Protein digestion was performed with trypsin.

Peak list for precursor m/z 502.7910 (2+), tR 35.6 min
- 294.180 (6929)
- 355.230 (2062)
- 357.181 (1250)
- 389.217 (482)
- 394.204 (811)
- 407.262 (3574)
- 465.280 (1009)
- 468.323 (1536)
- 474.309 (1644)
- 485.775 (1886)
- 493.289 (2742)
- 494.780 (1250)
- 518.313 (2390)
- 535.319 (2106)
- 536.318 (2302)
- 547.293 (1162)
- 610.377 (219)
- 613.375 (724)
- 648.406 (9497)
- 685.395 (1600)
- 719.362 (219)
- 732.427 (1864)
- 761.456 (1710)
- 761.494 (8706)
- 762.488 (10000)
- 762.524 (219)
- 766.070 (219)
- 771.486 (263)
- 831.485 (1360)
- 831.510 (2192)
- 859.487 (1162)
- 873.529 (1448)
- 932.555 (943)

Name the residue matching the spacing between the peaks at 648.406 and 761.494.
Here the gap is 113.088, a match for leucine or isoleucine (L/I) with its residue mass of 113.084.

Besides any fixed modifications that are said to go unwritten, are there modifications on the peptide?
Modifications to report: none.

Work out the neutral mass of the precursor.
1003.567 Da, where the mass equals 2 times (m/z − 1.00728).

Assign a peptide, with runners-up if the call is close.
DQIIQLFK
Probability correct: 99%

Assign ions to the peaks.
{"294.180": "y2", "355.230": "int(QII)", "357.181": "b3", "389.217": "int(QLF)", "407.262": "y3", "535.319": "y4", "648.406": "y5", "761.494": "y6"}

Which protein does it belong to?
UBP1-associated proteins 1A-like (LOC104242097, A0A1U7Y823, Nicotiana sylvestris), residues 79 to 86.

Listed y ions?
y2, y3, y4, y5 and y6.

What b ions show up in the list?
b3.

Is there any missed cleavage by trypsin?
The peptide contains none.